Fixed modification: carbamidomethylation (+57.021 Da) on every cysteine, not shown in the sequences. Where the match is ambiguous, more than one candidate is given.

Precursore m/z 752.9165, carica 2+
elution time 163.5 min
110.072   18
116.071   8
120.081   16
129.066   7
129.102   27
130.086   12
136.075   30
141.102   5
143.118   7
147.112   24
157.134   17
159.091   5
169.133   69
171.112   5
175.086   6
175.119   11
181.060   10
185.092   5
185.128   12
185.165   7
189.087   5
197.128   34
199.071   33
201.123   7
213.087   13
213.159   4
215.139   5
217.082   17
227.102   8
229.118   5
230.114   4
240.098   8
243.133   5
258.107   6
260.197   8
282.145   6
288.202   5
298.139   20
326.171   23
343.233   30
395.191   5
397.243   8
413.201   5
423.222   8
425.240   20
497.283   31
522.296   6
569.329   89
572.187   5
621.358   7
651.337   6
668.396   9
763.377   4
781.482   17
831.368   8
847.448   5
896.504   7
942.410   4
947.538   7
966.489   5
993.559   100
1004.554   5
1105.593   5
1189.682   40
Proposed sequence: ESVPVPDLVPEPVK
Estimated probability: 99%
Molecular formula: C69H113N15O22
Error: -0.0 ppm
Share of listed intensity explained: 72%
Backbone bonds with an ion: 10 of 13
Source protein: FILIA-N KH-like domain-containing protein (si:ch73-366l1.5, A0A286YA42)
Species: Danio rerio
Observed mass: 1503.818 Da
Stretches of unproven order: E1-S2, P10-E11, P12-V13
Ions assigned: 993.56 = y9 | 569.33 = y5 | 169.13 = int VP-CO | 1189.68 = y11 | 197.13 = int VP | 199.07 = b2-H2O | 497.28 = y9 2+ | 343.23 = y3 | 129.10 = y1-H2O | 147.11 = y1 | 326.17 = int PDL | 425.24 = int VPDL | 298.14 = b3-H2O | 781.48 = y7 | 217.08 = b2 | 213.09 = int PD | 130.09 = y1-NH3 | 668.40 = y6 | 227.10 = int PE | 423.22 = int VPEP | 185.17 = int LV-CO | 621.36 = int PVPDLV | 896.50 = y8 | 201.12 = int DL-CO | 651.34 = int PDLVPE | 185.09 = int PD-CO | 189.09 = a2 | 229.12 = int DL | 413.20 = b4 | 395.19 = b4-H2O | 213.16 = int LV

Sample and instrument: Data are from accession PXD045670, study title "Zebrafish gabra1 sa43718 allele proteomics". Origin (species): Danio rerio. Experimental condition: material: whole brain homogenate. Enzyme: trypsin. Recorded on Q Exactive.